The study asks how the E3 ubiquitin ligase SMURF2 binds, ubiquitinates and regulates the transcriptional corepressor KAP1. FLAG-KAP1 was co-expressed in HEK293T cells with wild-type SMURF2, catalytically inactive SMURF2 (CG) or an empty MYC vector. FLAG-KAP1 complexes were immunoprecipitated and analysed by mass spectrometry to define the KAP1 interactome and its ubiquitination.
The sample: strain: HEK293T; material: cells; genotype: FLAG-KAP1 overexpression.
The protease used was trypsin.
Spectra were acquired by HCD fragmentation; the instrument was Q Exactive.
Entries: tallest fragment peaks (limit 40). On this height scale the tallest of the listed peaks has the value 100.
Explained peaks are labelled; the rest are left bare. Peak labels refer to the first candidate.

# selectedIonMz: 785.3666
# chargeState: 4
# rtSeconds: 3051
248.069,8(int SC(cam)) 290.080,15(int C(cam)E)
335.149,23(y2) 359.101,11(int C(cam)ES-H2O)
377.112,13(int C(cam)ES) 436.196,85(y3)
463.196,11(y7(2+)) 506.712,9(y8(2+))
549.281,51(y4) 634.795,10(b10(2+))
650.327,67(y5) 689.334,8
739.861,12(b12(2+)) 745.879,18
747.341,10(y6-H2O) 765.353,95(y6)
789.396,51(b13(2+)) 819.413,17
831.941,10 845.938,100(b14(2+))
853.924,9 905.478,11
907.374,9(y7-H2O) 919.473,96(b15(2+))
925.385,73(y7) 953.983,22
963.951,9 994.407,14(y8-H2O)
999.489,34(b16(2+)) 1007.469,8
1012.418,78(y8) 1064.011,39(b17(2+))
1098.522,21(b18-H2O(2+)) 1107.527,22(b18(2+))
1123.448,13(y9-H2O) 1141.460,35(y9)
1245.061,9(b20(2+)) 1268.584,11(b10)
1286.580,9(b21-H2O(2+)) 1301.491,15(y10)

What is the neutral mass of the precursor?
The value is 3137.437 Da, the product of (m/z − 1.00728) and 4.

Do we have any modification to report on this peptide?
Yes. Modification list: carbamidomethylation on C4, carbamidomethylation on C16, carbamidomethylation on C19 and carbamidomethylation on C24.

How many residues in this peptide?
25 residues.

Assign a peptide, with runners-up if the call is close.
  TVYC(cam)NVHKHEPLVLFC(cam)ESC(cam)DTLTC(cam)R 0.90